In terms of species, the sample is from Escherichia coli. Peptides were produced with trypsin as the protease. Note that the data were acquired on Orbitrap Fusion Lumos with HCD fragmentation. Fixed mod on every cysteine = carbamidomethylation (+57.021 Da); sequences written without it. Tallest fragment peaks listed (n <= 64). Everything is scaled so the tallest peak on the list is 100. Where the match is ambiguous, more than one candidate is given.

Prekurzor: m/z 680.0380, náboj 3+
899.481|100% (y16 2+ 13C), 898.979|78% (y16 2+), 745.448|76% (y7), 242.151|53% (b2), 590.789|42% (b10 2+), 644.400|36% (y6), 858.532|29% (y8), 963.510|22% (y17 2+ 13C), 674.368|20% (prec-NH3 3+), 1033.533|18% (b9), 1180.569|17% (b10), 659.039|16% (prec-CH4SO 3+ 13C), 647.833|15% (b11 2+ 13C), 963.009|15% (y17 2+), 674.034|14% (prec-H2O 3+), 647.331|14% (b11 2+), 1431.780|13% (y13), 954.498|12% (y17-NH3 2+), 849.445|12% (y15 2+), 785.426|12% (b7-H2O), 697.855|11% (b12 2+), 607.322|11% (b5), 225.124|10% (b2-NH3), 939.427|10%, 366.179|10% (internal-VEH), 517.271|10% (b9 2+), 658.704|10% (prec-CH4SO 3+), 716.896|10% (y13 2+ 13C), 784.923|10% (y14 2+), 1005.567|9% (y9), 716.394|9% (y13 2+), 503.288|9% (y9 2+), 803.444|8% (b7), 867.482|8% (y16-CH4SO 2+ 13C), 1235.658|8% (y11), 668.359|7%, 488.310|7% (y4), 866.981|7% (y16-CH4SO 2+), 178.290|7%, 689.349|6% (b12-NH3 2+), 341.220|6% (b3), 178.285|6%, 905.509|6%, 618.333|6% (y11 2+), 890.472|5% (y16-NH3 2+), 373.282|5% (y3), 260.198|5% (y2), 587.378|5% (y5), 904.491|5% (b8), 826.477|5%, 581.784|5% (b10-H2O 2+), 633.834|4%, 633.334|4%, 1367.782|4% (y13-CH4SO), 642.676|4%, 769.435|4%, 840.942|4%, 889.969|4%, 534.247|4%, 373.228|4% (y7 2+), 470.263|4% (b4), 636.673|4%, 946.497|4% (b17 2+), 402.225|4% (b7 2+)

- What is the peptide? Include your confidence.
  #1 IQVEHPVTEM(+15.99)ITGVDLIK - almost certain, 99%

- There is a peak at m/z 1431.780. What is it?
  mz=1431.780; ion=y13; description=the last 13 residues (PVTEMITGVDLIK), charge 1+

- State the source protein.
  Biotin carboxylase (accC, Q8X9B6), residues 293 to 310.

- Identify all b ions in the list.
  b2, b3, b4, b5, b7, b8, b9, b10, b11, b12 and b17.

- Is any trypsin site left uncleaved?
  The peptide contains none.